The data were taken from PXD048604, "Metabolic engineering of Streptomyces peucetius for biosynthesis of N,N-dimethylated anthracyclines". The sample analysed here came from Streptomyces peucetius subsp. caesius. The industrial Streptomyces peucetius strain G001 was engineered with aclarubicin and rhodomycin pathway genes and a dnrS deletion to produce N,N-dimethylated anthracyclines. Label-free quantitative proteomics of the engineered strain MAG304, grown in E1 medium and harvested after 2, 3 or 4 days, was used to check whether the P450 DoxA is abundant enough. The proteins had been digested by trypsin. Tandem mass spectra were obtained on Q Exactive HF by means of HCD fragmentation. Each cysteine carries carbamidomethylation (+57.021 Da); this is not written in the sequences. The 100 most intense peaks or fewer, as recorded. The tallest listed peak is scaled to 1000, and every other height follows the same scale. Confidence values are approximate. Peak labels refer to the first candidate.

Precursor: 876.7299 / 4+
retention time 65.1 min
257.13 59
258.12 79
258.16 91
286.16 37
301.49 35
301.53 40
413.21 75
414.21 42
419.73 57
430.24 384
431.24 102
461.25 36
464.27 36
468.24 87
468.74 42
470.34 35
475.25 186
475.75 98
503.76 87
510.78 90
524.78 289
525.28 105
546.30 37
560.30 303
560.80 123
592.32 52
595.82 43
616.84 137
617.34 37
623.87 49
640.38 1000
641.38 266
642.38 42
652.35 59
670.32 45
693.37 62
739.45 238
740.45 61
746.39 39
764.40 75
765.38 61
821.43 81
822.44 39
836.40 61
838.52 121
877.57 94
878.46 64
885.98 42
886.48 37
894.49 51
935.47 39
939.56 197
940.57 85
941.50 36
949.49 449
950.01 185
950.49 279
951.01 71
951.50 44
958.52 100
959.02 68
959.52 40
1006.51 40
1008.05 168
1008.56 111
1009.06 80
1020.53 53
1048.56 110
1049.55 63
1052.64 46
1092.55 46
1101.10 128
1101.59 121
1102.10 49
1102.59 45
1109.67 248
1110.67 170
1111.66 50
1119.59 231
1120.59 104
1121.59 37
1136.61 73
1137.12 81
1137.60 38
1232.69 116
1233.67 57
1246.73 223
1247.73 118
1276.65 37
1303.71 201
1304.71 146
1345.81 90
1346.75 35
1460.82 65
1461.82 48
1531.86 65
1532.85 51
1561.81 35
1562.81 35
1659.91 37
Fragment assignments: 430.24 y4, 640.38 y6 +PI, 739.45 y7 +V, 838.52 y8 +V, 939.56 y9 +T, 1052.64 y10 +L, 1109.67 y11 +G, 1246.73 y12 +H, 623.87 y12++, 1345.81 y13 +V, 1460.82 y14 +D, 1531.86 y15 +A, 1659.91 y16 +Q, 894.49 y17++ +Q, 958.52 y18++ +Q, 1008.05 y19++ +V, 1101.10 y20++ +W, 1136.61 y21++ +A, 464.27 b5, 592.32 b7 +GA, 693.37 b8 +T, 764.40 b9 +A, 821.43 b10 +G, 949.49 b11 +Q, 475.25 b11++, 1048.56 b12 +V, 524.78 b12++, 1119.59 b13 +A, 560.30 b13++, 1232.69 b14 +L, 616.84 b14++, 1303.71 b15 +A, 652.35 b15++, 258.16 y2-H2O, 413.21 y4-NH3, 885.98 y17-NH3++, 950.01 y18-NH3++, 746.39 b9-H2O, 257.13 internal QQ, 258.12 internal AW, 286.16 internal WV, 414.21 internal WVQ, 431.24 y4 isotope, 475.75 b11++ isotope, 525.28 b12++ isotope, 560.80 b13++ isotope, 641.38 y6 isotope, 642.38 y6 2nd isotope, 740.45 y7 isotope, 886.48 y17-NH3++ isotope, 940.57 y9 isotope, 950.49 b11 isotope, 951.50 b11 2nd isotope, 959.02 y18++ isotope, 959.52 y18++ 2nd isotope, 1008.56 y19++ isotope, 1009.06 y19++ 2nd isotope, 1049.55 b12 isotope, 1101.59 y20++ isotope, 1102.10 y20++ 2nd isotope, 1102.59 y20++ 3rd isotope, 1110.67 y11 isotope, 1111.66 y11 2nd isotope, 1120.59 b13 isotope, 1121.59 b13 2nd isotope, 1137.12 y21++ isotope, 1247.73 y12 isotope, 1304.71 b15 isotope, 1461.82 y14 isotope, 1532.85 y15 isotope
Match: IAAAHGATAGQVALAWVQQQADVHGLTVVPIPGTR
Match confidence: 0.99
Mods: none
Molecular formula: C156H251N47O45
Calculated mass: 3502.8797 Da
Precursor mass error: +3.1 ppm
Share of listed intensity explained: 86%
Backbone bonds with an ion: 25 of 34
Order taken from the database: I1-H5, G6-A7, P30-I31, P32-R35